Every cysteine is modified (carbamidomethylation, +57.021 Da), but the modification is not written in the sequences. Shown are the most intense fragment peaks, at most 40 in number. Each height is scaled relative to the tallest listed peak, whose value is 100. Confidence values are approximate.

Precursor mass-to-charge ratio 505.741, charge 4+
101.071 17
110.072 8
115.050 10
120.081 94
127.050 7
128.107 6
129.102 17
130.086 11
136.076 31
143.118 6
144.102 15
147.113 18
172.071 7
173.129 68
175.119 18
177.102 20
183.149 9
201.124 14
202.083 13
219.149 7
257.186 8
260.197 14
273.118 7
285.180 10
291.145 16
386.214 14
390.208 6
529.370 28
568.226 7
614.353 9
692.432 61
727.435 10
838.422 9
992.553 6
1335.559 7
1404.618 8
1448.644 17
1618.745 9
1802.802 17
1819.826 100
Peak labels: 175.119 y1 +R, 390.208 y3 +SQ, 568.226 y9 2+, 1335.559 y11 +TV, 1448.644 y12 +I, 1618.745 y14 +AV, 1819.826 y16 +SN, 201.124 b2 +TV, 1802.802 y16-NH3, 173.129 a2, 202.083 int(SN), 273.118 int(SNA), 101.071 Q immonium, 120.081 F immonium, 136.076 Y immonium
Match: TVSNAVITVPAYFNDSQR with a calcium ion in place of two protons (+37.947 Da); the site is not settled, 40%
Measured neutral mass: 2018.935 Da

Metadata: The material is from Danio rerio. Conditions of this sample: material: larval heads. The peptides result from digestion with trypsin. Measurements were performed with Q Exactive as the instrument. Multiply charged fragments may be listed at their singly charged m/z, since the data were charge-deconvoluted.